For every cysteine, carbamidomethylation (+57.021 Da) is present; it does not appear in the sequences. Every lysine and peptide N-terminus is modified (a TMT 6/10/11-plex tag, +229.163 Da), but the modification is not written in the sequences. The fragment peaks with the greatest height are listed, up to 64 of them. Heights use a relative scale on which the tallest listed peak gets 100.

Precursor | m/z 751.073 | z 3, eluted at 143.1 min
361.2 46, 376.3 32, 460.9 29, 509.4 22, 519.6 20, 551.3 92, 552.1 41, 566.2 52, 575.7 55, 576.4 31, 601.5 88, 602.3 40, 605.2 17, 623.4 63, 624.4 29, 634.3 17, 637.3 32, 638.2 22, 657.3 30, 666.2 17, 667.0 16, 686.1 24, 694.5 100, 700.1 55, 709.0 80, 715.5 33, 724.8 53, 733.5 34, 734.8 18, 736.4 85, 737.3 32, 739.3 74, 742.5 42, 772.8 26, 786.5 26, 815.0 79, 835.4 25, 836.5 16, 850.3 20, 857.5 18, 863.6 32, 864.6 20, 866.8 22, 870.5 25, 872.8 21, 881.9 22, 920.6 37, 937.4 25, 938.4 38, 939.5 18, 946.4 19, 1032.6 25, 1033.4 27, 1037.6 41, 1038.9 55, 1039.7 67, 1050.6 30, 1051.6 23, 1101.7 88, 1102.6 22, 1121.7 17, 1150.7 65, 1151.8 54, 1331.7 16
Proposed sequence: AYVATQGPLANTVIDFWR
Probability correct: 0.99
Modifications: only the fixed ones
Bond coverage: 12 of 17
Protein match: Tyrosine-protein phosphatase non-receptor type 12 (PTPN12, Q05209)
Residues: 102-119
Protein's organism: Homo sapiens
Neutral mass: 2250.197 Da
Ions assigned:
y2	361.2
y4	623.4
y5	736.4
y6	835.4
y8	1050.6
y9	1121.7
y11	1331.7
y11²⁺	666.2
b4	634.3
b6	863.6
b7	920.6
b7²⁺	460.9
b8²⁺	509.4
b9²⁺	566.2
b10²⁺	601.5
b12²⁺	709.0
b14²⁺	815.0
b15²⁺	872.8
b16²⁺	946.4
b17²⁺	1038.9
y8-H2O	1032.6
y8-NH3	1033.4
y11-H2O²⁺	657.3
y12-H2O²⁺	686.1
b12-H2O²⁺	700.1
y4 M+1	624.4
y5 M+1	737.3
y6 M+1	836.5
b6 M+1	864.6
y8 M+1	1051.6

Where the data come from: The sample originates from Homo sapiens. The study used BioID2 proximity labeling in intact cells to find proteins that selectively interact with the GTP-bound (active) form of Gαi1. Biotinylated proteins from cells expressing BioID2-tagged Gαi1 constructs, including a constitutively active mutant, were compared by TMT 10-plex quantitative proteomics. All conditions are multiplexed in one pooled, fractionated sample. Enzyme used for proteolysis: trypsin. Measured on Orbitrap Fusion (CID). The fragment scans are low resolution (about ±0.5 m/z).